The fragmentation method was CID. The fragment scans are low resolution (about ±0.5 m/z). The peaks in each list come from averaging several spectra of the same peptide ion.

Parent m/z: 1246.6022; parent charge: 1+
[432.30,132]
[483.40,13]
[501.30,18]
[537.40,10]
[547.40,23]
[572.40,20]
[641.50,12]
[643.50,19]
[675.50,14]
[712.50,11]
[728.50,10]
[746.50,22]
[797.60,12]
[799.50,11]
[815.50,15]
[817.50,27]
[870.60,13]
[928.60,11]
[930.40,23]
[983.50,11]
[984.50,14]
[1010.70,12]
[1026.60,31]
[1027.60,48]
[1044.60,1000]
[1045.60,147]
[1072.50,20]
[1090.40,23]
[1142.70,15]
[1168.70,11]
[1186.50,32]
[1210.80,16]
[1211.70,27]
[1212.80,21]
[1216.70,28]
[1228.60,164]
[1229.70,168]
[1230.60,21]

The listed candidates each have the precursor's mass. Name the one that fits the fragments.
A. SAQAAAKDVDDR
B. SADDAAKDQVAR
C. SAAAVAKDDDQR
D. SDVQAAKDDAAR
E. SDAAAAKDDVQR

D (SDVQAAKDDAAR). b and y ions matched in the spectrum: 1 for A, 1 for B, 1 for C, 11 for D and 2 for E.

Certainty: 99%
Ion assignments: 432.30 = y4; 746.50 = y7; 817.50 = y8; 1044.60 = y10 or a11; 1228.60 = precursor-H2O; 1229.70 = precursor-NH3